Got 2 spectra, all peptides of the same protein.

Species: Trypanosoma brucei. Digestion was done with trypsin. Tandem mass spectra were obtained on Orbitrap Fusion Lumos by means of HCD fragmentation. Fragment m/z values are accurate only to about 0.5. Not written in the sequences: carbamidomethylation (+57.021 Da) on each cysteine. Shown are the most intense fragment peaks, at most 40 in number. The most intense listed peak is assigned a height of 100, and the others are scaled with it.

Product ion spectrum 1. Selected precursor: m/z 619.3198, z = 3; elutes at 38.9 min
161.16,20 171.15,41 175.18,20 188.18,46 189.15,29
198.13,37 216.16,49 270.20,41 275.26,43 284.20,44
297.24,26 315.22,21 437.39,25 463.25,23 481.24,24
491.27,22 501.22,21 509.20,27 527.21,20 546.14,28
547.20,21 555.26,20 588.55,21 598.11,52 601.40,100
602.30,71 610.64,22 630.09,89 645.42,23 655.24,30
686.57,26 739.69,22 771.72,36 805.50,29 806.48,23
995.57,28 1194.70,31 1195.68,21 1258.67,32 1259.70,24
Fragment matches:
| m/z | ion |
|---|---|
| 275.26 | y2 |
| 491.27 | y4 |
| 546.14 | y8²⁺ |
| 1258.67 | y10 |
| 630.09 | y10²⁺ |
| 686.57 | y11²⁺ |
| 771.72 | y13²⁺ |
| 216.16 | b2 |
| 315.22 | b3 |
| 198.13 | b2-H2O |
| 297.24 | b3-H2O |
| 188.18 | a2 |
| 1259.70 | y10 13C |
Match: NTVGLLPAHM[+15.9949]WETDKK (confidence 0.99)

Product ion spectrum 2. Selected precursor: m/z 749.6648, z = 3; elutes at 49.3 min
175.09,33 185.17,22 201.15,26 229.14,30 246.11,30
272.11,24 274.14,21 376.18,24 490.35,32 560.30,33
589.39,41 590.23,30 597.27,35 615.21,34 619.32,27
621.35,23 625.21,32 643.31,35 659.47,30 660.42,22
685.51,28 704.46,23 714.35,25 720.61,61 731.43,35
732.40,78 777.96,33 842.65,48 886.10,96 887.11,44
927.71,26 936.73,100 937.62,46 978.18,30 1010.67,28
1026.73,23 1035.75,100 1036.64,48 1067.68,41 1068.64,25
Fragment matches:
| m/z | ion |
|---|---|
| 175.09 | y1 |
| 272.11 | y2 |
| 490.35 | y4 |
| 619.32 | y5 |
| 732.40 | y6 |
| 589.39 | y9²⁺ |
| 720.61 | y11²⁺ |
| 777.96 | y12²⁺ |
| 842.65 | y13²⁺ |
| 886.10 | y14²⁺ |
| 936.73 | y15²⁺ |
| 1067.68 | y17²⁺ |
| 229.14 | b2 |
| 376.18 | b3 |
| 714.35 | y6-H2O |
| 927.71 | y15-H2O²⁺ |
| 201.15 | a2 |
Match: IDM[+15.9949]TSEDFDRCELEAFPR (confidence 0.99)

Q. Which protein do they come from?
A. Uncharacterized protein (30M24.380, Q586P5).

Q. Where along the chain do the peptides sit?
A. IDMTSEDFDRCELEAFPR (807-824), NTVGLLPAHMWETDKK (1140-1155).

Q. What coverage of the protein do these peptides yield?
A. 3% of the sequence (34 out of 1181 residues).